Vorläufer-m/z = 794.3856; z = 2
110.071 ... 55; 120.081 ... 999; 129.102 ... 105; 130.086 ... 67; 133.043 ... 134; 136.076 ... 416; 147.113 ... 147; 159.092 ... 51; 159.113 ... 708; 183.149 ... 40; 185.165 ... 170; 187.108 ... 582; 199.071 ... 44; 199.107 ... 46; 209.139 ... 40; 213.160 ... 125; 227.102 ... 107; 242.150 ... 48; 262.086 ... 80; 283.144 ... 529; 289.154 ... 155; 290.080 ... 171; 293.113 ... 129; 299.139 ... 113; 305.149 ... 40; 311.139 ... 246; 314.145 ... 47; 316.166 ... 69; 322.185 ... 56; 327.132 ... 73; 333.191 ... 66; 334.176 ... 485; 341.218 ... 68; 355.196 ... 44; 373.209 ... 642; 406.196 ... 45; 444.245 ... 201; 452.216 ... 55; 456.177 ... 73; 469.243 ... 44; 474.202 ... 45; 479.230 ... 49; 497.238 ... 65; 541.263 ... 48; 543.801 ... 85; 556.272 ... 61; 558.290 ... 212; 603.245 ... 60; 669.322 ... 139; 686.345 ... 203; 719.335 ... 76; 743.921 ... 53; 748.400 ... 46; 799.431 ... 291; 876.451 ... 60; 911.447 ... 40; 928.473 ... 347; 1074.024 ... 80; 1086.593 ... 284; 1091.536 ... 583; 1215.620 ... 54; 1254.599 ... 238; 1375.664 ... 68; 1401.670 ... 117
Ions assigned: 147.113 = y1, 373.209 = y3, 444.245 = y4, 558.290 = y5, 686.345 = y6, 799.431 = y7, 928.473 = y8, 1091.536 = y9, 1254.599 = y10, 1401.670 = y11, 187.108 = b2, 334.176 = b3, 497.238 = b4, 129.102 = y1-H2O, 130.086 = y1-NH3, 355.196 = y3-H2O, 541.263 = y5-NH3, 669.322 = y6-NH3, 911.447 = y8-NH3, 316.166 = b3-H2O, 479.230 = b4-H2O, 159.113 = a2, 469.243 = a4, 199.107 = internal PE-CO, 227.102 = internal PE, 242.150 = internal IQ, 283.144 = internal FY-CO, 293.113 = internal YE, 299.139 = internal YY-CO, 311.139 = internal FY, 314.145 = internal QNA, 327.132 = internal YY, 406.196 = internal YEI, 456.177 = internal YYE, 474.202 = internal FYY, 603.245 = internal FYYE, 120.081 = imm(F), 136.076 = imm(Y)
First choice: SVFYYEIQNAPEK
Conf.: very strong
Mass error: -3.2 ppm
Share of listed intensity explained: 79%
Bonds covered: 10 of 12
Protein: 14-3-3 domain-containing protein (NEMVEDRAFT_v1g104509, A7S4S2)

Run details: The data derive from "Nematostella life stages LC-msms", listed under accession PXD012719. The sample is from Nematostella vectensis. The proteins were cleaved with trypsin. The measurements used Q Exactive as the mass spectrometer and HCD for fragmentation.